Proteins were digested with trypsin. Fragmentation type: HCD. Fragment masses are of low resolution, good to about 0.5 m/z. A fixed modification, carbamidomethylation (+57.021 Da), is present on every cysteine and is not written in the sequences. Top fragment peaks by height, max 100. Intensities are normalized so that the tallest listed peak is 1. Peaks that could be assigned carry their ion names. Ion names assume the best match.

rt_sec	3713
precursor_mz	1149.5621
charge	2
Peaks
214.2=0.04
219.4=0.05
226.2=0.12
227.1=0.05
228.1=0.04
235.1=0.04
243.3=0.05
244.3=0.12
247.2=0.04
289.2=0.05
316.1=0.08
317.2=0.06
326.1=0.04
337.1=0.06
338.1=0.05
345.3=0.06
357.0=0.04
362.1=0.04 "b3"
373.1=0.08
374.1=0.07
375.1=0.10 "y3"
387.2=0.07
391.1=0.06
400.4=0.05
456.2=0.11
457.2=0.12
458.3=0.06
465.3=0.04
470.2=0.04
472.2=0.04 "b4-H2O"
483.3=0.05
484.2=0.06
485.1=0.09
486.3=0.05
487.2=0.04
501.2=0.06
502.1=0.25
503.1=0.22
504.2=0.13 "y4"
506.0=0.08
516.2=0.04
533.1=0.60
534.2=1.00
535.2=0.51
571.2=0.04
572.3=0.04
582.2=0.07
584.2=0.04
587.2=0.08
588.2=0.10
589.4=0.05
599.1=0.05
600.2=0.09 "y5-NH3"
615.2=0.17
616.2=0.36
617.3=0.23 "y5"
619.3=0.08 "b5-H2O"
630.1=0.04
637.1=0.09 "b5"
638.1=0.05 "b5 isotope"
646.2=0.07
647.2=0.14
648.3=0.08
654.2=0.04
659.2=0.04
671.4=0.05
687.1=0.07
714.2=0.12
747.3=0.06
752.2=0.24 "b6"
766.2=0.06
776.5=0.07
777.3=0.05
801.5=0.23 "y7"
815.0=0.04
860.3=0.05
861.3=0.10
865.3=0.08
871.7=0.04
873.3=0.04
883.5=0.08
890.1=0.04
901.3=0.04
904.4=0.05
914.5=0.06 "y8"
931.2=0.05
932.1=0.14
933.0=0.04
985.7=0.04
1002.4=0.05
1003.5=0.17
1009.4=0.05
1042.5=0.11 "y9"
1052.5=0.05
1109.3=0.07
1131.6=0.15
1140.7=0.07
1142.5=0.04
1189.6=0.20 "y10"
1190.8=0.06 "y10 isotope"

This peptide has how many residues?
Peptide length = 19 residues.

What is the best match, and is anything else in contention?
DMDKFDPLFFQISPLEAER, secure, 99%

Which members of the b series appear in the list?
b3, b5 and b6.

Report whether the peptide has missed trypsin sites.
n = 1; after K4.

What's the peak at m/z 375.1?
Identity of m/z 375.1: y3 - the last 3 residues (AER), charge 1+.

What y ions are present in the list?
y3, y4, y5, y7, y8, y9 and y10.